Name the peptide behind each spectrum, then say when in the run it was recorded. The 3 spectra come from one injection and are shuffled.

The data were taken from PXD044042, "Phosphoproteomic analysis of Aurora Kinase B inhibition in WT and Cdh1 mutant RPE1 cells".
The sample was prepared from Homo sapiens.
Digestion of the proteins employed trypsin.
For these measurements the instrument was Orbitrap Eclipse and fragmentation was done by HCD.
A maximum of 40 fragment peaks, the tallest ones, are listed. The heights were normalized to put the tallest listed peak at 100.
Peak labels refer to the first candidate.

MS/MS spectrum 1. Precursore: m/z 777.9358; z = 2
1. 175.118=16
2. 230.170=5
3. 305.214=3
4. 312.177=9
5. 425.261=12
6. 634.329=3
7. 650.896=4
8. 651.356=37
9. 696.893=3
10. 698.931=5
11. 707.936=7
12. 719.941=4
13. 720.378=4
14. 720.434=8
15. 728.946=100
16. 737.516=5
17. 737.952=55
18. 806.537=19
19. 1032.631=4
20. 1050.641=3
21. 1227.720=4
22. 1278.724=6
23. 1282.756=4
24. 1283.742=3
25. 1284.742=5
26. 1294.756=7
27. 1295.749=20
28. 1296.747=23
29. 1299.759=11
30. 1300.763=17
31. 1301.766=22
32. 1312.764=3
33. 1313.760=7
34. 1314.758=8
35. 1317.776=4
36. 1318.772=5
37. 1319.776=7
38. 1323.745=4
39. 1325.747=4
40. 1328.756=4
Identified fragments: y1 +R = 175.118; y2 +H = 312.177; y3 +I = 425.261; y5 +PE = 651.356; b1 +[TMTpro]-K[TMTpro] = 737.516; y5-NH3 = 634.329; y6-H3PO4 = 720.378; b2-H3PO4 = 806.537; b4-H3PO4 = 1032.631; prec-H3PO4^2+ = 728.946; intact tag = 305.214
Peptide: [TMTpro]-K[TMTpro]S[Phospho]PEIHR (very high)
Recorded at 7.9 min

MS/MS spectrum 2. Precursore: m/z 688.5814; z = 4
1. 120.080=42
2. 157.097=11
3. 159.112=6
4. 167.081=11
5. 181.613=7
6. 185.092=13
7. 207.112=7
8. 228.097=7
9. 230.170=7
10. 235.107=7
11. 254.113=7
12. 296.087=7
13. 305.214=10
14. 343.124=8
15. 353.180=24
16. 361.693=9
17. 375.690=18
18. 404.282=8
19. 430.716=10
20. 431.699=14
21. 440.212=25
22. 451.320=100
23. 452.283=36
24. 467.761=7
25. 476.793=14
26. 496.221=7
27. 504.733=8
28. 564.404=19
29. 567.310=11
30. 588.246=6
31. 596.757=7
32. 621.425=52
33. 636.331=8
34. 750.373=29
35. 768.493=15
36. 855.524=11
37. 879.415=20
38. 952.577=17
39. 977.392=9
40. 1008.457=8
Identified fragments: y1 +K[TMTpro] = 451.320; y2 +L = 564.404; y3 +G = 621.425; y4 +F = 768.493; y5 +S = 855.524; y6 +P = 952.577; y6^2+ = 476.793; b1 +[TMTpro]-F = 452.283; b2 +D = 567.310; b5 +S[Phospho]NE = 977.392; b3-H3PO4 = 636.331; b4-H3PO4 = 750.373; b5-H3PO4 = 879.415; b6-H3PO4 = 1008.457; internal SP-CO = 157.097; internal SP-H2O = 167.081; internal SP = 185.092; internal FS-CO = 207.112; internal FS = 235.107; F immonium = 120.080; intact tag = 305.214
Peptide: [TMTpro]-FDS[Phospho]NEEDSASVFSPSFGLK[TMTpro] (very high)
Recorded at 102.3 min

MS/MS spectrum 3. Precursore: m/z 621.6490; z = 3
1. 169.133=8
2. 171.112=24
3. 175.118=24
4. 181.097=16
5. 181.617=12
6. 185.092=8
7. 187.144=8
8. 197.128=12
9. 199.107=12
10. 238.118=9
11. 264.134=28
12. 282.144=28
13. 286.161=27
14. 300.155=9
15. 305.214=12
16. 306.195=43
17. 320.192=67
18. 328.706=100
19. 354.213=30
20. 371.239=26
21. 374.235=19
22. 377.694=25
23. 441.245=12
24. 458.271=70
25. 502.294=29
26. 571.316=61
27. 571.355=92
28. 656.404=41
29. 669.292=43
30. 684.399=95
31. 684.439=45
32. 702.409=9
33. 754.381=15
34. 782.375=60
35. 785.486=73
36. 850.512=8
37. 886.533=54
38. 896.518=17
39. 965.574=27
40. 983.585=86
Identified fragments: y1 +R = 175.118; y3 +PV = 371.239; y4 +S = 458.271; y5 +L = 571.355; y6 +L = 684.439; y7 +T = 785.486; y8 +T = 886.533; y9 +P = 983.585; y3-NH3 = 354.213; y4-NH3 = 441.245; y9-H2O = 965.574; b2-H3PO4 = 502.294; b3-H3PO4 = 669.292; b4-H3PO4 = 782.375; internal PV-CO = 169.133; internal PT-CO = 171.112; internal PT-H2O = 181.097; internal SP = 185.092; internal PV = 197.128; internal PT = 199.107; internal PTT-H2O = 282.144; internal PTT = 300.155; intact tag = 305.214
Peptide: [TMTpro]-S[Phospho]QS[Phospho]LPTTLLSPVR (very high)
Recorded at 87.9 min